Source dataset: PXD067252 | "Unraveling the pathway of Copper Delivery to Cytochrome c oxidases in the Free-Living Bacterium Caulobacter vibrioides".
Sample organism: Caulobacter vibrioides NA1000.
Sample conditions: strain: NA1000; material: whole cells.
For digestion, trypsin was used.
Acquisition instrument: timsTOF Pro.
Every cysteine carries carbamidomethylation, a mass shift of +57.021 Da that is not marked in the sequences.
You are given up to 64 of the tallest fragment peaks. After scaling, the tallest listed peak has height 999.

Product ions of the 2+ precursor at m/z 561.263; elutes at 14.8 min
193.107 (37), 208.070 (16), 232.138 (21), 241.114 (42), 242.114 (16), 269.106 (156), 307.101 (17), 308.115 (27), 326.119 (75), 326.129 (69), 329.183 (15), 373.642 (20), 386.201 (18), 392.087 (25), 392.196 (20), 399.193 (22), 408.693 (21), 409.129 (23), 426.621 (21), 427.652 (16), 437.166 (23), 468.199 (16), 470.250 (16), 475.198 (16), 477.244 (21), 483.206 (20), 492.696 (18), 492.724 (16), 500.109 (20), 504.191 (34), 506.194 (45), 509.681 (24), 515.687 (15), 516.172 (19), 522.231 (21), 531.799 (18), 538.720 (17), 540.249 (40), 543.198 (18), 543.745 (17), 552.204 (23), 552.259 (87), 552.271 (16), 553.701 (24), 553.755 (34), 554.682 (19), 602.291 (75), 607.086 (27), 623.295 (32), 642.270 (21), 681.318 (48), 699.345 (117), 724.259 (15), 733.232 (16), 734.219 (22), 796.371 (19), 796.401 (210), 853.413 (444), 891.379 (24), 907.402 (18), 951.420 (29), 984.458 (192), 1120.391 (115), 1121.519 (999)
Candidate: HMGPPPGTDGR (0.99)
Elemental formula: C46H72N16O15S; Theoretical neutral mass: 1120.5084 Da; Matched intensity: 66%; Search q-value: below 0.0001; Observed mass: 1120.511 Da; Order not shown by the fragments: P6-D9, G10-R11
Ion assignments: [(232.138, "y_2"), (602.291, "y_6"), (699.345, "y_7"), (796.401, "y_8"), (853.413, "y_9"), (984.458, "y_10"), (492.724, "y_10^2+"), (269.106, "b_2"), (326.129, "b_3"), (308.115, "b_3-H2O"), (241.114, "a_2"), (552.259, "precursor-H2O^2+"), (1121.519, "precursor")]